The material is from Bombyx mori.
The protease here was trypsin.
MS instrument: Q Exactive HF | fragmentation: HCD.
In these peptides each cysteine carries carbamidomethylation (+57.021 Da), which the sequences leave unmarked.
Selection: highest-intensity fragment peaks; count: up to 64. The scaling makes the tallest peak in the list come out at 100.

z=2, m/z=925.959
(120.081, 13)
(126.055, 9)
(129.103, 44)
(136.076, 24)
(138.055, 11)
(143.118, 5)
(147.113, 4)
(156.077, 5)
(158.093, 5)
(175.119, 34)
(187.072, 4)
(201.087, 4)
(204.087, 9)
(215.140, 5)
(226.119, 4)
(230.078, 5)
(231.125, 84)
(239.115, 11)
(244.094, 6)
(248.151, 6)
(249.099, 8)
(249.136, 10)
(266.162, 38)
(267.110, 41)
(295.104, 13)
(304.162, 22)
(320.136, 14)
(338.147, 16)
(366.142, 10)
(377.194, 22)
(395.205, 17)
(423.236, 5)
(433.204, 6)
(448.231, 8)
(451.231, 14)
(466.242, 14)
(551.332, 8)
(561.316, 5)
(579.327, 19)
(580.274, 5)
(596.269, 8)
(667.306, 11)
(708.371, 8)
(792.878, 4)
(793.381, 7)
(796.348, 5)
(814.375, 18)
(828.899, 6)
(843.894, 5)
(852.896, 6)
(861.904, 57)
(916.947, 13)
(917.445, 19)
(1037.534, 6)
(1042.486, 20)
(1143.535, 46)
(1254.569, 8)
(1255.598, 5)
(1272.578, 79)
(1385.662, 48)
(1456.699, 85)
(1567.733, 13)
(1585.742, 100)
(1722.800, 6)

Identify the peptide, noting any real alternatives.
KHEAIETDIFAYEER
Conf.: 99%

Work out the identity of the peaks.
Imm-F: 120.081
Imm-Y: 136.076
y1-NH3: 158.093
y1: 175.119
internal EA: 201.087
internal HE-CO: 239.115
b2-H2O: 248.151
internal HE-H2O: 249.099
b2-NH3: 249.136
b2: 266.162
internal HE: 267.110
y2: 304.162
internal HEA-H2O: 320.136
internal HEA: 338.147
b3-H2O: 377.194
b3: 395.205
y3: 433.204
b4-H2O: 448.231
internal HEAI: 451.231
b4: 466.242
a5: 551.332
b5-H2O: 561.316
b5: 579.327
y4: 596.269
y5: 667.306
b6: 708.371
y13++: 793.381
y6: 814.375
y14-H2O++: 852.896
y14++: 861.904
precursor-H2O++: 916.947
precursor-NH3++: 917.445
b9: 1037.534
y8: 1042.486
y9: 1143.535
y10-H2O: 1254.569
y10: 1272.578
y11: 1385.662
y12: 1456.699
y13-H2O: 1567.733
y13: 1585.742
y14: 1722.800